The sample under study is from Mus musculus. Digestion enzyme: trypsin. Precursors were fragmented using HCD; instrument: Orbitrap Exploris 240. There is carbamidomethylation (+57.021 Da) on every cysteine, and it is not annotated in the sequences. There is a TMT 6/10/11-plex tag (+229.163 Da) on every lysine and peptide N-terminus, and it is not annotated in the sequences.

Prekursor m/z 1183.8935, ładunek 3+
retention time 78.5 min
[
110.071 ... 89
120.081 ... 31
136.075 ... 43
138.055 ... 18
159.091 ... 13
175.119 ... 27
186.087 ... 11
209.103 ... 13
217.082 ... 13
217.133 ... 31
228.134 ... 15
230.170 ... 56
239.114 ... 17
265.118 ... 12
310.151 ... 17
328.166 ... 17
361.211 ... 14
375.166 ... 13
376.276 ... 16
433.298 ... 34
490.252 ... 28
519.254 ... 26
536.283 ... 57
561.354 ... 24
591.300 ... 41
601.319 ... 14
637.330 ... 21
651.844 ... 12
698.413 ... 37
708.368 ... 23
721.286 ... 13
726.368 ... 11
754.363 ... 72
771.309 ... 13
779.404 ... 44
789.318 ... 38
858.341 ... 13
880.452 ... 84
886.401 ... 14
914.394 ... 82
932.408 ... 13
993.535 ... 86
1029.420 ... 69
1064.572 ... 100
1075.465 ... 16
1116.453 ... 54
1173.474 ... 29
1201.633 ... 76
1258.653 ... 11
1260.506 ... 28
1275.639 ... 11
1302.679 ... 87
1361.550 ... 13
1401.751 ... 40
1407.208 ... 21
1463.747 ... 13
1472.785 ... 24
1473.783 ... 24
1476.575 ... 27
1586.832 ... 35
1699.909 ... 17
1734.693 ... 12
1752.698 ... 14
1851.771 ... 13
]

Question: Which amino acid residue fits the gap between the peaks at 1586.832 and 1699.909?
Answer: The gap is 113.077, which matches leucine or isoleucine (L/I), residue mass 113.084.

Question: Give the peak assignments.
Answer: imm H at 110.071, imm Y at 136.075, y1 at 175.119, int NA at 186.087, int HA at 209.103, int TD at 217.082, int IN at 228.134, whole tag at 230.170, int TH at 239.114, int TY at 265.118, int THA at 310.151, b1 at 361.211, b2 at 490.252, y4-NH3 at 519.254, y4 at 536.283, b3 at 591.300, y11++ at 601.319, y5 at 637.330, y12++ at 651.844, y6 at 708.368, a4 at 726.368, b4 at 754.363, y7 at 779.404, y8 at 880.452, a5 at 886.401, b5 at 914.394, y9 at 993.535, b6 at 1029.420, y10 at 1064.572, b7 at 1116.453, b8 at 1173.474, y11 at 1201.633, b9 at 1260.506, y12 at 1302.679, b10 at 1361.550, y13 at 1401.751, y14 at 1472.785, y14 isotope at 1473.783, b11 at 1476.575, y15 at 1586.832, y16 at 1699.909

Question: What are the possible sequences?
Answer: METYCN[Deamidated]SGSTDTSSVINAVTHALTAATPYTR [99%]

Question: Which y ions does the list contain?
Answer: y1, y4, y5, y6, y7, y8, y9, y10, y11, y12, y13, y14, y15 and y16.

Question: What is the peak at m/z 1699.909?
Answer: The identity of the m/z 1699.909 peak is y16: the last 16 residues (INAVTHALTAATPYTR), charge 1+.